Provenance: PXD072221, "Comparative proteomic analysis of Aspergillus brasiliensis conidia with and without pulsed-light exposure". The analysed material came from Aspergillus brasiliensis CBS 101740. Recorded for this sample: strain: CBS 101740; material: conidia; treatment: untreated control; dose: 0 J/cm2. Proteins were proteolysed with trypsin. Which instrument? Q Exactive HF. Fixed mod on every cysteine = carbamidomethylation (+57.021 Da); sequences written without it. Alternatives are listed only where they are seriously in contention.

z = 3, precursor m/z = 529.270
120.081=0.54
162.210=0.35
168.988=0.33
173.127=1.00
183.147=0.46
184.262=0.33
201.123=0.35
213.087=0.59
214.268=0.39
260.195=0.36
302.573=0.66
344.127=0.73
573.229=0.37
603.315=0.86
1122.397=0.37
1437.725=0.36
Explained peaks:
260.195 → y2
603.315 → y5
201.123 → b2
173.127 → a2
344.127 → PDM internal
573.229 → PDMTQ internal
Best match: SLPDMTQPLPMDIK
Probability correct: 0.60
Close rivals: none in contention
Neutral mass: 1584.788 Da